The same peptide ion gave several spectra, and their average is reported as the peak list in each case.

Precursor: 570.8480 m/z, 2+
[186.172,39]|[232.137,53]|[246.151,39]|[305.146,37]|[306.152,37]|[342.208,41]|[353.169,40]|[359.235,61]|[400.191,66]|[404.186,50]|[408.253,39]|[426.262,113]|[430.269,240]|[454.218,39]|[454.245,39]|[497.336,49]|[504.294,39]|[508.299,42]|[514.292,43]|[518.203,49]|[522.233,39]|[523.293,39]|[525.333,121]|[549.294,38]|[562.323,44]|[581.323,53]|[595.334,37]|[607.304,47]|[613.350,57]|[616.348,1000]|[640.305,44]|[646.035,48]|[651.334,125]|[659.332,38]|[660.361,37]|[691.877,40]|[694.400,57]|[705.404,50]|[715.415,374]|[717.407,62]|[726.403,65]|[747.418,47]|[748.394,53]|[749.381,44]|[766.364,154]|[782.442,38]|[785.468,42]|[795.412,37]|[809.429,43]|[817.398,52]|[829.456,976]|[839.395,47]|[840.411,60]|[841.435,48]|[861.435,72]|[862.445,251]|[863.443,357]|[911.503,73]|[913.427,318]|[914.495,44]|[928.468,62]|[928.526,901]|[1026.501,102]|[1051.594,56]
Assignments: 246.151 [y_2 +AR] | 359.235 [y_3 +I] | 430.269 [y_4 +A] | 616.348 [y_5 +W] | 715.415 [y_6 +V] | 829.456 [y_7 +N] | 928.526 [y_8 +V] | 426.262 [b_4] | 525.333 [b_5 +V] | 782.442 [b_7 +WA] | 342.208 [y_3-NH3] | 911.503 [y_8-NH3] | 408.253 [b_4-H2O] | 508.299 [b_5-NH3] | 497.336 [a_5] | 562.323 [precursor-NH3^2] | 400.191 [internal-NVW]
Interpretation: VLVNVWAIAR, almost certain, 99%
Mods: none; Elemental formula: C54H89N15O12; Monoisotopic mass: 1139.6815 Da; Bond coverage: 7 of 9; Residues the ladder does not order: V1-L2, A9-R10

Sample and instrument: The material is from Zea mays. Fragment ions were generated by CID.